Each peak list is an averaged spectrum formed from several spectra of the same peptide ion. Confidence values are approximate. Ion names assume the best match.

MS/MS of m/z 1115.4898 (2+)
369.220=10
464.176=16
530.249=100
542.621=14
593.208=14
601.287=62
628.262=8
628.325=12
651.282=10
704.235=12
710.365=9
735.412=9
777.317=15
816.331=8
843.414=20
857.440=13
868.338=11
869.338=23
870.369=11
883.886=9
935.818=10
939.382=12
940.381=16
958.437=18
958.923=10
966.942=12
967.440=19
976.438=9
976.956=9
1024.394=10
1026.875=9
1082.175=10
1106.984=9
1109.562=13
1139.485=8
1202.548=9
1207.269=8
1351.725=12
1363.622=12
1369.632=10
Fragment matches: 530.249 y4, 601.287 y5 +A, 843.414 y7 +EL, 958.437 y8 +D, 883.886 y15++, 976.438 y17++ +GQ, 464.176 b4, 593.208 b5 +E, 868.338 b8 +GAF, 939.382 b9 +A, 967.440 y17-H2O++, 704.235 b7-NH3, 1106.984 p-NH3++, 976.956 y17++ iso1
Likeliest peptide: DYGQEGAFAFWDELAPEER
Chance of being right: 99%
Calculated monoisotopic mass: 2228.9651 Da
Share of listed intensity explained: 52%
Cleavages seen: 9 of 18
Order not fixed by the main ion series: D1-Y2, G3-Q4, G6-F8, F10-W11, E13-L14, P16-R19

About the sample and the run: Sample organism: Zea mays. The experiment used CID for fragmentation.